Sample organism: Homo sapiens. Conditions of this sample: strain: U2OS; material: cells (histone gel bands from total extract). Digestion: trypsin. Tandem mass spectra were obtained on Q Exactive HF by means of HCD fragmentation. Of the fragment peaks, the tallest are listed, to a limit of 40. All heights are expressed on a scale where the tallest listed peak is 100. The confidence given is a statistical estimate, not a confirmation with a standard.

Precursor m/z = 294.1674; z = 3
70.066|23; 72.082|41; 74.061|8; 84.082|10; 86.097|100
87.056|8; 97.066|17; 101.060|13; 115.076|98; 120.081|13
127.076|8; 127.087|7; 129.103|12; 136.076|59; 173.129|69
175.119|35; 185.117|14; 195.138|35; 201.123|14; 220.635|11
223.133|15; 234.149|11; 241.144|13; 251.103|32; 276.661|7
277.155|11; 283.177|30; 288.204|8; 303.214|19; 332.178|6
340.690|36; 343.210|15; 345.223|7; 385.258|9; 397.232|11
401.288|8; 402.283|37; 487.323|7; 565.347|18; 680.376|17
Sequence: SLDYVKR
Certainty: almost certain
Not ruled out: none
Molecular formula: C39H65N11O12
Precursor mass error: -1.2 ppm
Bonds covered: 6 of 6
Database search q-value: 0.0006
Precursor neutral mass: 879.480 Da
Order not fixed by the main ion series: none
Fragment ions: immonium L/I (86.097) | a2 (173.129) | immonium Y (136.076) | immonium V (72.082) | y3 (402.283) | y5^2 (340.690) | y1 (175.119) | y4^2 (283.177) | y2 (303.214) | y4 (565.347) | y5 (680.376) | b2 (201.123) | y6^2 (397.232) | immonium K-NH3 (84.082) | y3-NH3 (385.258) | y5-NH3^2 (332.178)